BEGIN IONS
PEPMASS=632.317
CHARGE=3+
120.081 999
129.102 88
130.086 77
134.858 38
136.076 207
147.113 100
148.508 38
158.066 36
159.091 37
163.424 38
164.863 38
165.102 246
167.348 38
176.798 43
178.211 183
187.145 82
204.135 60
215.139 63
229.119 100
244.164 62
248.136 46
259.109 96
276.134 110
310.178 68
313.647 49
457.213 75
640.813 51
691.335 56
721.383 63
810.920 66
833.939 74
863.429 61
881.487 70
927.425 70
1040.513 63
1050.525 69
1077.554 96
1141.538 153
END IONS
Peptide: FQDILHTLNQDIM(ox)YK
Conf.: very high, 99%
Mods: oxidation on M13; Theoretical neutral mass: 1893.9295 Da; Cleavages seen: 6 of 14; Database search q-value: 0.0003; Precursor neutral mass: 1893.929 Da
Peak annotations:
120.081	immonium F
129.102	y1-H2O
130.086	y1-NH3
136.076	immonium Y
147.113	y1
187.145	internal TL-CO
215.139	internal TL
229.119	internal DI
248.136	a2
259.109	b2-NH3
276.134	b2
310.178	y2
457.213	y3
863.429	y7-CH4SO
927.425	y7
1040.513	y8
1077.554	y9-CH4SO

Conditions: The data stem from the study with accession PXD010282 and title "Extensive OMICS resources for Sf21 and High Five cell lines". The study's record names Spodoptera frugiperda and Trichoplusia ni. Sample conditions: strain: High Five; material: cells; extract: tryptic peptides, high pH reversed-phase prefractionated; method: MaxQuant Andromeda peak list, HCD FTMS. Digestion of the proteins employed trypsin. Fragment m/z values are singly charged equivalents where a charge could be assigned, and as recorded otherwise.